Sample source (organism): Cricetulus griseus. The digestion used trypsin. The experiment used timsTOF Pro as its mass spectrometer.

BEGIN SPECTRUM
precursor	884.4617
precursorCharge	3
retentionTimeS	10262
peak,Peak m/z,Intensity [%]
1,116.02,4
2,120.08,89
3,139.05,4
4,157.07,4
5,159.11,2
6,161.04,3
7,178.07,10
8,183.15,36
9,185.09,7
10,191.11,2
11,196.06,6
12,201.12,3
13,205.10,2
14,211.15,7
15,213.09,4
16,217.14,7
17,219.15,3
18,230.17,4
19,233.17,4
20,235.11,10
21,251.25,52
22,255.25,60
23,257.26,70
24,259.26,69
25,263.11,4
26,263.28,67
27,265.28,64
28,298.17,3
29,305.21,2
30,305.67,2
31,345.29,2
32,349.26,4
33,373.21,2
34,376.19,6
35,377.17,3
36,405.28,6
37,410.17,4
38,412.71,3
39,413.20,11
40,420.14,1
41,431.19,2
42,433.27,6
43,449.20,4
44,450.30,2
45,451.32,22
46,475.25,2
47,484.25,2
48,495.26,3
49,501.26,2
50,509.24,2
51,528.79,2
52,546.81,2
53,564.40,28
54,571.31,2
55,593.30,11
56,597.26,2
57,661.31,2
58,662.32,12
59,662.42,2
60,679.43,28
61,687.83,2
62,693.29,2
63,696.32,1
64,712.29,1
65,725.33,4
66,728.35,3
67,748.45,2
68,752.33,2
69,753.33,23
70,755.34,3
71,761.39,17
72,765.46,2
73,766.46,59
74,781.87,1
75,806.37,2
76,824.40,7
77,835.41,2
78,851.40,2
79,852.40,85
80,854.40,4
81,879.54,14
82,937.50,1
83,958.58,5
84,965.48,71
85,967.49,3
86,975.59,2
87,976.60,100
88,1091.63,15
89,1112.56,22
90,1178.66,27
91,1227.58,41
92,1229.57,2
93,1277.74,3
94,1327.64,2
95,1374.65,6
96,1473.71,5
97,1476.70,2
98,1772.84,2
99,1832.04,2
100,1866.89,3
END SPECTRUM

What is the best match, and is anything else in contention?
[+304.2071]-QC[+57.0215]C[+57.0215]VLFDFVSDPLSDLK[+304.2071]
Match confidence: 99%

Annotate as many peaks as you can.
120.08  imm(F)
211.15  int. PL
298.17  int. PLS
305.21  cleaved tag
376.19  int. LFD
405.28  a1
410.17  int. FDF
413.20  int. SDPL
433.27  b1
449.20  int. DFVS
451.32  y1
475.25  int. VLFD
509.24  int. FDFV
564.40  y2
593.30  b2
679.43  y3
725.33  a3
748.45  y4-H2O
753.33  b3
766.46  y4
824.40  a4
852.40  b4
879.54  y5
958.58  y6-H2O
965.48  b5
976.60  y6
1091.63  y7
1112.56  b6
1178.66  y8
1227.58  b7
1277.74  y9
1374.65  b8
1473.71  b9
1772.84  b12